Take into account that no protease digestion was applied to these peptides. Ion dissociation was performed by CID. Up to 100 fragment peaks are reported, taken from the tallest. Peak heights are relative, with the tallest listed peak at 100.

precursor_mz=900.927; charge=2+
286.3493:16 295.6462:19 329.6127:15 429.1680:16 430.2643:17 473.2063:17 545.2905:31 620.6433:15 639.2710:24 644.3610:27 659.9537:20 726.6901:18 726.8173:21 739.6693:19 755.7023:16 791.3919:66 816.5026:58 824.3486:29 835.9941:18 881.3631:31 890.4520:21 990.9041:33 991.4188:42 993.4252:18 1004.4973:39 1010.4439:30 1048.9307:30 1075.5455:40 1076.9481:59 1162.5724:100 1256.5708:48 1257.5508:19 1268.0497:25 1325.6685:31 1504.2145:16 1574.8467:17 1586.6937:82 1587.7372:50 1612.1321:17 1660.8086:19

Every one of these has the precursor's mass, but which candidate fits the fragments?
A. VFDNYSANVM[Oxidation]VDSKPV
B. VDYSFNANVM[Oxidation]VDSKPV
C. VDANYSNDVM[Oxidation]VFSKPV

Answer: A
Count the b and y ions that match: 12 for A, 10 for B and 2 for C.

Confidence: 99%
Explained peaks: y4 at 430.26 | y5 at 545.29 | y6 at 644.36 | y7 at 791.39 | y8 at 890.45 | y9 at 1004.50 | y10 at 1075.55 | y11 at 1162.57 | b5 at 639.27 | b9 at 1010.44 | b11 at 1256.57 | b14 at 1586.69 | b9-17 at 993.43